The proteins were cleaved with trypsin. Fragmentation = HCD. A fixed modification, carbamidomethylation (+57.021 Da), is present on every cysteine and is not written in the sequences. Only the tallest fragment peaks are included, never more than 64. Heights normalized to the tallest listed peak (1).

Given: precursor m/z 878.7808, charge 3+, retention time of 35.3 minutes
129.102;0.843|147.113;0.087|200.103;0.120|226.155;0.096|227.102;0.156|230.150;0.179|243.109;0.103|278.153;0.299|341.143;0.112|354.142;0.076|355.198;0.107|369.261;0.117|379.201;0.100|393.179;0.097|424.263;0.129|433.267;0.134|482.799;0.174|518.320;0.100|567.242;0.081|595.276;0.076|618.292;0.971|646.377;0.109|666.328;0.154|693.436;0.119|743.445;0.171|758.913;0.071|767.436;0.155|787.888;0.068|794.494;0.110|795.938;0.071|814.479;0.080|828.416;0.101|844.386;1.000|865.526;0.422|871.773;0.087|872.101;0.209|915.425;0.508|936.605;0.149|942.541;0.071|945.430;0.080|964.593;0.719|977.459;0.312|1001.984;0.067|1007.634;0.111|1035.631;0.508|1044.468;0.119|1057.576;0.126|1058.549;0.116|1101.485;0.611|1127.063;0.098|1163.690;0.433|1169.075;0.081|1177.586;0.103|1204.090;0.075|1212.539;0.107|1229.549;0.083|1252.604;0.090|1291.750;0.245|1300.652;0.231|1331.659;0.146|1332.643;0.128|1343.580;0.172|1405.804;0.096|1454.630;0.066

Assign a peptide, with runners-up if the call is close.
VLRPQVTAVAQQNQGEAPEPQDMK (0.99)

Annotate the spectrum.
129.102 -> y1-H2O, 147.113 -> y1, 200.103 -> int AQ, 227.102 -> int PE, 243.109 -> int QN, 278.153 -> y2, 341.143 -> int PQD, 369.261 -> b3, 393.179 -> y3, 424.263 -> b8-H2O 2+, 433.267 -> b8 2+, 482.799 -> b9 2+, 518.320 -> b10 2+, 567.242 -> int PEPQD, 618.292 -> y5, 646.377 -> b12 2+, 693.436 -> b6, 758.913 -> b14-NH3 2+, 767.436 -> b14 2+, 794.494 -> b7, 795.938 -> b15 2+, 844.386 -> y7, 865.526 -> b8, 915.425 -> y8, 936.605 -> a9, 964.593 -> b9, 1007.634 -> a10, 1035.631 -> b10, 1044.468 -> y9, 1101.485 -> y10, 1163.690 -> b11, 1229.549 -> y11, 1291.750 -> b12, 1343.580 -> y12, 1405.804 -> b13, 1454.630 -> y13-NH3
Likely co-fragmented peptide: KPYQLIAQDNEPEKPVADSETKM [z=3] - 226.155 -> b2, 379.201 -> y3, 595.276 -> y5, 743.445 -> b6, 814.479 -> b7, 942.541 -> b8, 977.459 -> y9, 1300.652 -> b11, 1331.659 -> y12